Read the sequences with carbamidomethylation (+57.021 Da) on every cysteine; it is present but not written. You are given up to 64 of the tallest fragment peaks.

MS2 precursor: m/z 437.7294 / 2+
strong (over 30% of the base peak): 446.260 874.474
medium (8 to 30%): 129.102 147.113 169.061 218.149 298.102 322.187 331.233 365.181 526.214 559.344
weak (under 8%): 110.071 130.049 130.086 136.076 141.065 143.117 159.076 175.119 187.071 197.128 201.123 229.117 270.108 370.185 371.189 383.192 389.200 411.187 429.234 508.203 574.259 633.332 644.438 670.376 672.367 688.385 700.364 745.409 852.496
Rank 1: EGEIDLAK
Posterior probability: 99%
Modifications: none | Monoisotopic mass: 873.4444 Da | Mass error: -0.1 ppm | Intensity explained: 50% | Cleavages seen: 7 of 7 | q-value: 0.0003 | From protein: DNA replication licensing factor MCM5 (Mcm5, P49718) | Protein positions: 551-558 | Species: Mus musculus | Order not shown by the fragments: none
Marked peaks:
m/z 147.113: y1
m/z 218.149: y2
m/z 331.233: y3
m/z 446.260: y4
m/z 559.344: y5
m/z 688.385: y6
m/z 745.409: y7
m/z 187.071: b2
m/z 129.102: y1-18
m/z 130.086: y1-17
m/z 201.123: y2-17
m/z 429.234: y4-17
m/z 670.376: y6-18
m/z 169.061: b2-18
m/z 298.102: b3-18
m/z 411.187: b4-18
m/z 526.214: b5-18
m/z 159.076: a2
m/z 229.117: int(ID)

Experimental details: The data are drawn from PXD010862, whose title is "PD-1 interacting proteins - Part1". Species sampled: Mus musculus. The sample: material: CD4+ effector T cells; extract: Strep-Tactin affinity purification of PD-1 complexes. Proteolysis was carried out with trypsin. Mass spectrometer: Orbitrap Fusion Lumos. Processing: isotope clusters collapsed and converted to charge 1; other peaks left as measured.